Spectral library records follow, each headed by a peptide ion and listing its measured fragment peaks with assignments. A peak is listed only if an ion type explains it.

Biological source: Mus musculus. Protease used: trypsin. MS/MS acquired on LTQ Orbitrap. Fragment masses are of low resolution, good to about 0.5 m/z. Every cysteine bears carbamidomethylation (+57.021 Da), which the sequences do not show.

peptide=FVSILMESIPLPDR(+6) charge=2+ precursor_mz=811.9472
393.3(0.145) <y3>
447.4(0.135) <b4>
603.5(1.000) <y5>
716.5(0.176) <y6>
802.4(0.183) <b7-H2O>
820.3(0.037) <b7>
889.4(0.198) <b8-H2O>
907.4(0.071) <b8>
932.6(0.077) <y8>
1002.4(0.437) <b9-H2O>
1020.4(0.305) <b9>
1063.7(0.086) <y9>
1176.7(0.091) <y10>
1212.6(0.089) <b11-H2O>
Estimated confidence: firm, 99%

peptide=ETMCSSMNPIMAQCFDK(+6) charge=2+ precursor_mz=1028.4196
575.4(0.238) <y4>
591.1(0.036) <b5-H2O>
686.4(0.128) <y5-NH3>
703.3(0.216) <y5>
774.4(0.651) <y6>
775.4(0.089) <y6 13C>
847.9(0.083) <y14++>
888.3(0.041) <y7-NH3>
905.4(0.389) <y7>
906.5(0.158) <y7 13C>
913.7(0.134) <y15++>
923.3(0.102) <b8-H2O>
941.2(0.118) <b8>
942.3(0.042) <b8 13C>
1010.4(0.158) <a9>
1018.4(0.045) <y8>
1115.6(1.000) <y9>
1116.5(0.207) <y9 13C>
1133.4(0.205) <b10-H2O>
1151.5(0.132) <b10>
1229.6(0.479) <y10>
1230.7(0.109) <y10 13C>
1282.4(0.121) <b11>
1335.5(0.141) <b12-H2O>
1353.5(0.114) <b12>
1447.6(0.136) <y12>
1448.5(0.039) <y12 13C>
1534.7(0.089) <y13>
1535.7(0.050) <y13 13C>
Estimated confidence: firm, 99%